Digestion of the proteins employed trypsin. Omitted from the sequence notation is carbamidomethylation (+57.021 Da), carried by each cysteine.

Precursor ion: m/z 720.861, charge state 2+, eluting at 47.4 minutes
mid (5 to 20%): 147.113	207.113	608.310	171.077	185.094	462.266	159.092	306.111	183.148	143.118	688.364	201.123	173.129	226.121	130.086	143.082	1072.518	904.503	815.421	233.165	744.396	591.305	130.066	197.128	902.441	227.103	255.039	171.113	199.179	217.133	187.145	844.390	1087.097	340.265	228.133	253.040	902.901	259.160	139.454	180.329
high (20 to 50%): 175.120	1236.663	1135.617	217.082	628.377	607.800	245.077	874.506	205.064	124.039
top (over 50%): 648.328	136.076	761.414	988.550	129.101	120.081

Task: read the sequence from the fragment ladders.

The uncharged mass of the precursor at m/z 720.861 (2+) is 1439.707 Da.

The y-ion series, read from the C-terminus, with a start of 19.018 (water plus a proton):
y1 175.120: +156.102 = R
y? 462.266: +287.146 = a gap that fits M + R, or T + W (order open)
y? 591.305: +129.039 = E
y? 648.328: +57.023 = G
y? 761.414: +113.086 = L/I
y? 874.506: +113.092 = L/I
y? 988.550: +114.044 = N
y? 1135.617: +147.067 = F
y? 1236.663: +101.046 = T
What remains between the final y ion and the whole peptide (MH+)? 204.05 = a gap that fits G + M(+15.99) (order open)

The b-ion series, read from the N-terminus, with a start of 1.007 (one proton):
b2 205.064: +204.057 = a gap that fits G + M(+15.99) (order open)
b3 306.111: +101.047 = T

So far the sequence reads <204.057>TFNLLGE<287.146>R, with masses in place of the unread parts. Read L as L or I.

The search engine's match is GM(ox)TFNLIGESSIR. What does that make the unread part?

204.057 = GM(ox) (calculated 204.057)
287.146 = SSI (calculated 287.148)
Peptide mass: 1439.708 Da (calculated).

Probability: 99%
Ions assigned:
120.081 → imm. F
143.118 → internal IG-28
171.113 → internal IG
173.129 → internal SI-28
175.120 → y1
201.123 → internal SI
205.064 → b2
217.082 → internal ES
228.133 → internal NL
306.111 → b3
462.266 → y4
591.305 → y5
648.328 → y6
744.396 → y7-17
761.414 → y7
874.506 → y8
988.550 → y9
1135.617 → y10
1236.663 → y11